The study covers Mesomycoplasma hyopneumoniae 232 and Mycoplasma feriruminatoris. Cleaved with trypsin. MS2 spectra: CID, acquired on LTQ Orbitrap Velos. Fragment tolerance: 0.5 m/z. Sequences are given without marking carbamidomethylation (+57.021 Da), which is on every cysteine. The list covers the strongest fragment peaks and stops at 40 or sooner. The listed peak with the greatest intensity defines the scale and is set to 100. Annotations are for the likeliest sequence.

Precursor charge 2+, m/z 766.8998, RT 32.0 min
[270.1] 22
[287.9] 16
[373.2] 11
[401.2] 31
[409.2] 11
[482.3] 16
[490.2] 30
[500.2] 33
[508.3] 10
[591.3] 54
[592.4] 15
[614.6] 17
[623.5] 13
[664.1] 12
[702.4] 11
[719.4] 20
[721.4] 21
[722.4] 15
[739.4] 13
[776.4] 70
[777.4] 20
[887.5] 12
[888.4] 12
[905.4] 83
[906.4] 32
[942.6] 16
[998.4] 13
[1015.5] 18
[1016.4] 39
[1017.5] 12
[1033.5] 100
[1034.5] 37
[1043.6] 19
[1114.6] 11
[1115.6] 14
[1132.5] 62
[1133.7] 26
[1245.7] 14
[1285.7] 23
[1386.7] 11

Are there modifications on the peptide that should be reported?
No, nothing to report.

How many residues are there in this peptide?
The peptide is 14 residues long.

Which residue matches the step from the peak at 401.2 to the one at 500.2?
The peaks are 99.0 apart, matching valine (V) with residue mass 99.1.

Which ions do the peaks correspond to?
b3-18 (270.1); a4 (373.2); b4 (401.2); b5-18 (482.3); y4 (490.2); b5 (500.2); y9-18^2+ (508.3); y5 (591.3); y5 13C (592.4); y11^2+ (623.5); y12-18^2+ (664.1); y6-17 (702.4); y6 (719.4); b7-18 (739.4); y7 (776.4); y7 13C (777.4); y8-18 (887.5); y8 (905.4); y8 13C (906.4); b9 (942.6); y9-18 or a10 (1015.5); y9-17 (1016.4); y9-17 13C (1017.5); y9 (1033.5); y9 13C (1034.5); b10 (1043.6); y10-18 (1114.6); y10-17 (1115.6); y10 (1132.5); y10 13C (1133.7); y11 (1245.7); b12 (1285.7); b13 (1386.7)

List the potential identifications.
STVIVQEGQTNQTK - secure, 99%

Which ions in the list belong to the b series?
b4, b5, b9, b10, b12 and b13.